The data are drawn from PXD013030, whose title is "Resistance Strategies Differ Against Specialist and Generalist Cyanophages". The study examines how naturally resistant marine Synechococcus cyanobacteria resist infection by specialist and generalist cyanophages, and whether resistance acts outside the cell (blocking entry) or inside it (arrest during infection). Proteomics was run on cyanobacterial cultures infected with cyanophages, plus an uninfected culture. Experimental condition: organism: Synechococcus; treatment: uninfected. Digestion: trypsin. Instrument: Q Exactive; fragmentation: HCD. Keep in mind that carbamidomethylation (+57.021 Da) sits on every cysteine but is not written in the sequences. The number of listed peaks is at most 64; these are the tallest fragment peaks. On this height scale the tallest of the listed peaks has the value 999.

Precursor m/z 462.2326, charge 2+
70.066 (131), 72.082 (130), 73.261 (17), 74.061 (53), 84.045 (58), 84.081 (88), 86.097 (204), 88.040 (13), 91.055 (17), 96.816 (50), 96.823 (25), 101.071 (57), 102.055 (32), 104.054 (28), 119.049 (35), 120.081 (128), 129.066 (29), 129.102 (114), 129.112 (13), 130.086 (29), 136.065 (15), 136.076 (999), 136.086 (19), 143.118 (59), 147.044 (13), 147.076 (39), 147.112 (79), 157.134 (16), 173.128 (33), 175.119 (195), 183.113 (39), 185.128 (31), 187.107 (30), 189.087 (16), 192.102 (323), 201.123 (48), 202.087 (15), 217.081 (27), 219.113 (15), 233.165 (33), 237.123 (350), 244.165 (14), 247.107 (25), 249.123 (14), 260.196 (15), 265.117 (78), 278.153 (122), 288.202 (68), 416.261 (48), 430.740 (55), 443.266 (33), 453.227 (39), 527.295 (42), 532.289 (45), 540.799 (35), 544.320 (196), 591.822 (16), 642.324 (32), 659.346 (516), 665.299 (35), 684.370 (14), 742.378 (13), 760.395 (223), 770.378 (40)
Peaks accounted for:
  175.12 y1
  288.20 y2
  416.26 y3
  544.32 y4
  659.35 y5
  760.40 y6
  265.12 b2
  527.30 y4-NH3
  642.32 y5-NH3
  742.38 y6-H2O
  247.11 b2-H2O
  237.12 a2
  453.23 parent-H2O++
  189.09 int(TD-CO)
  217.08 int(TD)
  74.06 immonium T
  84.05 immonium Q-NH3
  86.10 immonium L/I
  88.04 immonium D
  101.07 immonium Q
  129.11 immonium R
  136.08 immonium Y
Peptide call: YTDQQLR (confidence 99%)
Modified residues: none
Theoretical neutral mass: 922.4508 Da
Precursor error: -0.2 ppm
Explained intensity: 61%
Bond coverage: 6 of 6
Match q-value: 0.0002
Measured neutral mass: 922.451 Da
Residues the ladder does not order: none